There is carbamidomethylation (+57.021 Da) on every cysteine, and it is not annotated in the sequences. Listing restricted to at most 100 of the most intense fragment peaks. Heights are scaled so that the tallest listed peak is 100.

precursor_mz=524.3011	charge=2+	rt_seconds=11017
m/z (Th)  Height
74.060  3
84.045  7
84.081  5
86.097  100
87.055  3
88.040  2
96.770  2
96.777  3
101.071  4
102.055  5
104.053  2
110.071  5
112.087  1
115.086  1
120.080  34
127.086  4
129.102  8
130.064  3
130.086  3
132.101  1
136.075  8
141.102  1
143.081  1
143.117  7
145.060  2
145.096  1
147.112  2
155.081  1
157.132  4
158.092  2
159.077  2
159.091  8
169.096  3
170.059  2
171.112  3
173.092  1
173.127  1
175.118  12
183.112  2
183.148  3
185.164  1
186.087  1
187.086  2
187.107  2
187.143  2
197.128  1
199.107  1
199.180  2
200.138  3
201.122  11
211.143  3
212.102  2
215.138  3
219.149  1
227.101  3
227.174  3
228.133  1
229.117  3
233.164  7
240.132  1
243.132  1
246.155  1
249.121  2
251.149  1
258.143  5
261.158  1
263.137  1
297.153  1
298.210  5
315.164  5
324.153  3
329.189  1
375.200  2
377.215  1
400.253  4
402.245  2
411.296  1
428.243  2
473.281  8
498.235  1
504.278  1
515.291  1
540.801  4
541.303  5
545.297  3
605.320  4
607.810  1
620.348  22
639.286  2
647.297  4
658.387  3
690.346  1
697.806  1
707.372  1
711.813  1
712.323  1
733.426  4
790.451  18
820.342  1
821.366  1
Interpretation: SGLGLFANLR
Conf.: confident, 99%
PTMs: none
Molecular formula: C47H78N14O13
Bond coverage: 7 of 9
Precursor neutral mass: 1046.588 Da
Assigned peaks:
86.097  immonium L/I
87.055  immonium N
112.087  immonium R-17
120.080  immonium F
143.117  int GL-28
145.060  b(2)
158.092  y(1)-17
171.112  int GL
175.118  y(1)
186.087  int AN
200.138  int NL-28
228.133  int NL
233.164  int LF-28
240.132  b(3)-18
258.143  b(3)
261.158  int LF
297.153  b(4)-18
315.164  b(4)
400.253  a(5)
402.245  y(3)
428.243  b(5)
473.281  y(4)
515.291  prec-18^2
620.348  y(5)
733.426  y(6)
790.451  y(7)

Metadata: Protease for the digest: trypsin. MS/MS on Q Exactive, fragmentation by HCD.